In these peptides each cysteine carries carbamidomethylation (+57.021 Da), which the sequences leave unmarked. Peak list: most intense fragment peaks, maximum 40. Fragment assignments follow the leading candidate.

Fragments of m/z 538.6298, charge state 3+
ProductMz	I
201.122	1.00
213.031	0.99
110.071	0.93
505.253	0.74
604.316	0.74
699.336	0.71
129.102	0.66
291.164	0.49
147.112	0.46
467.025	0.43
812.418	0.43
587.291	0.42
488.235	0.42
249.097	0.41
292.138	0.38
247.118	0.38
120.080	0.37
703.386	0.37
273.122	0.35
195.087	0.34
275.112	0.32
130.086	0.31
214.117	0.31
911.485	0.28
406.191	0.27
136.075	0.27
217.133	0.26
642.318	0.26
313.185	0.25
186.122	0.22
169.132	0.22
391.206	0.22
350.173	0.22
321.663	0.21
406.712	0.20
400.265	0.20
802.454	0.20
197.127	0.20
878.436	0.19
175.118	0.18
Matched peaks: 147.112: y1, 291.164: y3, 406.191: y4, 642.318: y6, 321.663: y6^2, 699.336: y7, 350.173: y7^2, 812.418: y8, 406.712: y8^2, 911.485: y9, 292.138: b2, 391.206: b3, 505.253: b4, 604.316: b5, 703.386: b6, 802.454: b7, 129.102: y1-H2O, 130.086: y1-NH3, 186.122: y2-H2O, 195.087: y4-NH3^2, 488.235: y5-NH3, 275.112: b2-NH3, 587.291: b5-NH3, 214.117: VN internal, 313.185: VNV internal, 110.071: imm. H
Possible peptides:
1. [Delta:H(2)C(2)]-QHVNVVVIGHVDSGK: likely, 80%
2. something unlisted: long shot, 20%

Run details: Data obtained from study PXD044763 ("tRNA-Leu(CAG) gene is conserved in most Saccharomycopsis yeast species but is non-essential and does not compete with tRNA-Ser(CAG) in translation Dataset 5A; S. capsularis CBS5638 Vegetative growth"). This sample is of Saccharomycopsis capsularis origin. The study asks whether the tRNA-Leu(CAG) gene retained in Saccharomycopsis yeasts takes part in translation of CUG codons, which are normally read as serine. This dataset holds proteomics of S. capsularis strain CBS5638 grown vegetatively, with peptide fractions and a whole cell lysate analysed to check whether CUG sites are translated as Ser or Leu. Experimental condition: strain: CBS5638; material: cells; time: 3 days (vegetative growth); medium: YPD agar. Cleaved with trypsin. The peptide ions were fragmented by HCD; the mass spectrometer was Q Exactive.